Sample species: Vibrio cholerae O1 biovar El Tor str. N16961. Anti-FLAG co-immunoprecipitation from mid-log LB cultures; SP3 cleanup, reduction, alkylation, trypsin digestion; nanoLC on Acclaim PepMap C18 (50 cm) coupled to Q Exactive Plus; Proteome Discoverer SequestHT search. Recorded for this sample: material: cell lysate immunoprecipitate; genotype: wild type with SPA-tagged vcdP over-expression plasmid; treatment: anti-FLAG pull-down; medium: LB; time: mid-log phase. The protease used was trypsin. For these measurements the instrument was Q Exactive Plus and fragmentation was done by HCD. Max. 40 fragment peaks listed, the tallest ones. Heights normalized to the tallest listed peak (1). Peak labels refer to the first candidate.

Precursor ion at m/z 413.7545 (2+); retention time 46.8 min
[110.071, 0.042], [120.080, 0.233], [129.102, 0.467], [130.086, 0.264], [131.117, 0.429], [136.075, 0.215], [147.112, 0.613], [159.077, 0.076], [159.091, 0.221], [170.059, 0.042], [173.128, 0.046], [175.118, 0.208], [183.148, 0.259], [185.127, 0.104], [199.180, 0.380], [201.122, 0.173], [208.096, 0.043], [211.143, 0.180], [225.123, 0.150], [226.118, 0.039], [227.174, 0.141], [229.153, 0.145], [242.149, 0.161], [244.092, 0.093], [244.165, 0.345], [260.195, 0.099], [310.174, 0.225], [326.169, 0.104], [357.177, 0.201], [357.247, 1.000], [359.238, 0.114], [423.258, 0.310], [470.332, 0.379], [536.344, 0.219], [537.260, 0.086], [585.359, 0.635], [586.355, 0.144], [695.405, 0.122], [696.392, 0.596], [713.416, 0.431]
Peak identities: 147.11 y1 +K, 260.20 y2 +I, 357.25 y3 +P, 470.33 y4 +L, 585.36 y5 +D, 713.42 y6 +Q, 242.15 b2 +LQ, 357.18 b3 +D, 129.10 y1-H2O, 130.09 y1-NH3, 695.41 y6-H2O, 696.39 y6-NH3, 225.12 b2-NH3, 183.15 int. LP-CO, 211.14 int. LP, 244.09 int. QD, 326.17 int. DLP
First choice: LQDLPIK
Probability correct: 99%
Also possible: none in contention
Modifications: none; Error: -1.9 ppm; Share of listed intensity explained: 59%; Bonds covered: 6 of 6; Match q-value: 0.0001; Protein: GTPase Der (der, Q9KTW7); Position in protein: 201-207; Residues the ladder does not order: none